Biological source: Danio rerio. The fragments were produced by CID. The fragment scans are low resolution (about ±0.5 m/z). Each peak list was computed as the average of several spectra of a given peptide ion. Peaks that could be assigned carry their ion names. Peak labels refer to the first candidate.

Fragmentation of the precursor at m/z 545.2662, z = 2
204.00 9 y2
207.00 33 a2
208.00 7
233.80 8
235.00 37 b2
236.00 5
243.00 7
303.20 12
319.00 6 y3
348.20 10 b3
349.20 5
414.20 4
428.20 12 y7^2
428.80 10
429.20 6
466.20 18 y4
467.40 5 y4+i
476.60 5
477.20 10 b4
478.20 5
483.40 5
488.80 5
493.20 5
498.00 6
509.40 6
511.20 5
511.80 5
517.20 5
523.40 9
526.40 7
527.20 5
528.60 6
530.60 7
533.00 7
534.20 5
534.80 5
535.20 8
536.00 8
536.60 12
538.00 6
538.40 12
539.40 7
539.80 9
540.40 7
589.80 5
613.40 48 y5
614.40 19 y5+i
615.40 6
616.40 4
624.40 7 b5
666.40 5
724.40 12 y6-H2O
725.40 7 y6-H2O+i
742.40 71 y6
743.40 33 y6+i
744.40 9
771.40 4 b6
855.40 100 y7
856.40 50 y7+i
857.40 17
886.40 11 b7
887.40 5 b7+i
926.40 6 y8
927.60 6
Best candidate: YAIEFFDGK (confidence 99%)
Modified residues: none | Matched intensity: 64% | Stretches of unproven order: G8-K9